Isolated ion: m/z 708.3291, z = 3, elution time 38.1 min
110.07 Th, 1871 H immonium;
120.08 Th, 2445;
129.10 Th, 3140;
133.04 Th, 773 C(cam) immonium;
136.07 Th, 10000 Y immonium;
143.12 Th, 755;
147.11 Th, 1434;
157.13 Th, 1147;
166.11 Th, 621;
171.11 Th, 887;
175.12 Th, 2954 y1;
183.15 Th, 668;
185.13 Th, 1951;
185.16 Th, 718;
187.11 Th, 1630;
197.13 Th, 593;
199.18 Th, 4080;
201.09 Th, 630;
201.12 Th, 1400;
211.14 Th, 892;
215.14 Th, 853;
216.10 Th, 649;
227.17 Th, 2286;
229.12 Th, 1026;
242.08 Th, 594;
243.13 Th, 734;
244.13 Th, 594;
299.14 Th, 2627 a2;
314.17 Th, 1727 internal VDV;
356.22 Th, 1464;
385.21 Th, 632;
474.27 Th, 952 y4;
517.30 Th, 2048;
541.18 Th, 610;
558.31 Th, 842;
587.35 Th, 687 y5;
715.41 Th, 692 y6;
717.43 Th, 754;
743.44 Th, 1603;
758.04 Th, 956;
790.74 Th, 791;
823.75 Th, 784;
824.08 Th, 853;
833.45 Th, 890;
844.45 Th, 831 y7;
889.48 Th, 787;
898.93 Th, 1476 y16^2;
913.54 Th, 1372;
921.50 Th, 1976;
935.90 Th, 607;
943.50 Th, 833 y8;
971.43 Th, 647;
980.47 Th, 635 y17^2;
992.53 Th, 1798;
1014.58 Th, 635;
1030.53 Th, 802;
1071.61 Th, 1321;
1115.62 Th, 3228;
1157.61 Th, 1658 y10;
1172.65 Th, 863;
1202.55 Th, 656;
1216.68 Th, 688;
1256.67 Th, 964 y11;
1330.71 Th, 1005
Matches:
  YYGGC(+57.02)EHVDVVEQLAIDR 0.90
Modifications: carbamidomethylation on C5
Elemental formula: C92H139N25O31S
Error: -6.3 ppm
Measured neutral mass: 2121.965 Da

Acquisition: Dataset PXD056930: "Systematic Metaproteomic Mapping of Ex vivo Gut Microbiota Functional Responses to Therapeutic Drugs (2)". Recorded for this sample: organism: human gut metagenome; material: feces (ex vivo cultured gut microbiota). Peptides were produced with trypsin as the protease. Peptides were fragmented with HCD and the spectra were recorded on Orbitrap Exploris 480.